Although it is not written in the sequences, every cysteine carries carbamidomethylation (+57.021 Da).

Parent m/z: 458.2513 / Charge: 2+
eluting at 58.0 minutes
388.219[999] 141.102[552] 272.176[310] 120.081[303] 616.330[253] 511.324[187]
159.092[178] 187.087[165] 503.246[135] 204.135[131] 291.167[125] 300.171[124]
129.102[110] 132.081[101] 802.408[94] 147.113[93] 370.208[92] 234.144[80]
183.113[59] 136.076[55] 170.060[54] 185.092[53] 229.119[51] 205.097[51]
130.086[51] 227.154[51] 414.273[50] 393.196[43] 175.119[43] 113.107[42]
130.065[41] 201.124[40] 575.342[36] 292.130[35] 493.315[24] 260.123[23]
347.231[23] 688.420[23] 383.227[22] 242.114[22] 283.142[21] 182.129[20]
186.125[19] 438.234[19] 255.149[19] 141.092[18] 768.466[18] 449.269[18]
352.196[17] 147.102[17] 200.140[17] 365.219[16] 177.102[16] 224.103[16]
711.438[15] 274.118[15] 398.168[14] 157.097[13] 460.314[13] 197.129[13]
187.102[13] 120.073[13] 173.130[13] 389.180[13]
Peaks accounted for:
* 147.113 = y_1
* 204.135 = y_2
* 291.167 = y_3
* 388.219 = y_4
* 503.246 = y_5
* 616.330 = y_6
* 802.408 = y_7
* 300.171 = b_2
* 129.102 = y_1-H2O
* 130.086 = y_1-NH3
* 186.125 = y_2-H2O
* 370.208 = y_4-H2O
* 393.196 = y_7-NH3 2+
* 272.176 = a_2
* 157.097 = int. PS-CO
* 185.092 = int. PS
* 201.124 = int. ID-CO
* 224.103 = int. PSG-H2O
* 229.119 = int. ID
* 242.114 = int. PSG
* 159.092 = immonium W
Suggested sequence: LWIDPSGK
Probability: 0.45
Runners-up: LWLDPSGK, 0.45; IWLDPSGK, 0.10

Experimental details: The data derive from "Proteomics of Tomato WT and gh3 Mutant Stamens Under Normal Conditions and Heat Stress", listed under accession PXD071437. The sample originates from Solanum lycopersicum. Experimental condition: strain: Micro-Tom; material: stamens from 10 mm floral buds. Digestion enzyme: trypsin. Data were collected on Q Exactive.